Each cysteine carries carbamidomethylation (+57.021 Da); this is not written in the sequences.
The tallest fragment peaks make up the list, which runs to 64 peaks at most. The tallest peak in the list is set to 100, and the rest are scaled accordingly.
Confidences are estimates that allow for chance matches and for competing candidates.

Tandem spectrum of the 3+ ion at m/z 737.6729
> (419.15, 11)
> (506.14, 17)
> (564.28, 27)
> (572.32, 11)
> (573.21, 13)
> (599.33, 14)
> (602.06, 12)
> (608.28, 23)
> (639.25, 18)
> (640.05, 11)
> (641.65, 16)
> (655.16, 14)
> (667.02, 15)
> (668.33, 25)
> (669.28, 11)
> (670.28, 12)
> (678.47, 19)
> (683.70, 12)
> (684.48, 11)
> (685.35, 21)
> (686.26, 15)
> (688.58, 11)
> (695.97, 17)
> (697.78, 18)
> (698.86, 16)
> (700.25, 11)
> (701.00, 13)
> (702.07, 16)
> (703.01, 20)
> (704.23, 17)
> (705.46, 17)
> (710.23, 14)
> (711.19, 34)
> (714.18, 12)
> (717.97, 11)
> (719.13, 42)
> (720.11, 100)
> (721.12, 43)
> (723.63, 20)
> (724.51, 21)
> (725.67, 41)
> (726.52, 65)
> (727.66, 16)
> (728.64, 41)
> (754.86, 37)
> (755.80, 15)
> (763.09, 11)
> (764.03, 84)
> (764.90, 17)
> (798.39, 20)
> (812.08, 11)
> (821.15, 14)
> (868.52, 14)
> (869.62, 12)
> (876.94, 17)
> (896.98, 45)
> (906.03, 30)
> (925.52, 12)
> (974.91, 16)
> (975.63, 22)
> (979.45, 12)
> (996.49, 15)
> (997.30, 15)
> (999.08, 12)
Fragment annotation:
y(3) +PM(+15.99)R: 419.15
y(4) +S: 506.14
y(8): 997.30
y(13)^2+: 764.03
y(16)^2+ +GNI: 906.03
b(6): 572.32
b(7) +I: 685.35
b(10) +PTI: 996.49
b(17)^2+: 896.98
y(10)^2+ or b(12)^2+: 608.28
Putative peptide: ESALGNIPTIAFCDTDSPM(+15.99)R
Confidence: 90%
Monoisotopic mass: 2209.9984 Da; Error: -0.7 ppm; Explained intensity: 20%; Bond coverage: 7 of 19; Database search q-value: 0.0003; Order not shown by the fragments: E1-L4, G5-N6, P8-I10, A11-F12, C13-D16, P18-R20

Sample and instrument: Enzyme: trypsin. Note that fragmentation was by CID. Fragment tolerance: 0.5 m/z.